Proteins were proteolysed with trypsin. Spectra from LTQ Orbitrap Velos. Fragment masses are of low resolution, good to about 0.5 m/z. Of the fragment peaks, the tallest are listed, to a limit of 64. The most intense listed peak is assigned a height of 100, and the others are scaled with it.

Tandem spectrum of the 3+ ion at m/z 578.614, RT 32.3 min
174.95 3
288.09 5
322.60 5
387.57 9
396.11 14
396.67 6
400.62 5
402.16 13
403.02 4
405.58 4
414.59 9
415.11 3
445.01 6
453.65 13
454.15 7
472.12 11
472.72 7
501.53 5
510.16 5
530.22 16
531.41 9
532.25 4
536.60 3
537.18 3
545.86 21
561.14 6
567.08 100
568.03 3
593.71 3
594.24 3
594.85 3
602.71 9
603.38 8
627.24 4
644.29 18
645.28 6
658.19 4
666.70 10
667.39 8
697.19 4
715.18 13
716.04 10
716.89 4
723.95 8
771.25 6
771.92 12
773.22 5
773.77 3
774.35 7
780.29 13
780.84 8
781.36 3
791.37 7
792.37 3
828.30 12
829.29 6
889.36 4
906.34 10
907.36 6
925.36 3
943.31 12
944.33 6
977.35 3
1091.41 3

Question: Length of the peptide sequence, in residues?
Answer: 14 residues in total.

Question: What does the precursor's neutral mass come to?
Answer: The expression (m/z − 1.00728) × 3 evaluates to 1732.820 Da.

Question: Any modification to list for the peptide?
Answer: None.

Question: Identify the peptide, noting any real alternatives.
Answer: EDHFSVIDFNQNIR, probability 99%

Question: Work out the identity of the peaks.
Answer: 545.86 b9^2; 644.29 y5; 530.22 y4; 396.11 y6^2; 453.65 y7^2; 402.16 y3; 780.29 b13^2; 715.18 b6; 943.31 b8; 828.30 b7; 472.12 b8^2; 906.34 y7; 666.70 b11^2; 602.71 b10^2; 414.59 b7^2; 723.95 b12^2; 791.37 y6; 774.35 y6-17; 645.28 y5 isotope; 944.33 b8 isotope; 829.29 b7 isotope; 907.36 y7 isotope; 288.09 y2; 510.16 y8^2; 322.60 y5^2; 889.36 y7-17; 697.19 b6-18; 627.24 y5-17; 403.02 y3 isotope; 174.95 y1; 792.37 y6 isotope; 925.36 b8-18

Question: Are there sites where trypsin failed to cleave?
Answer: No.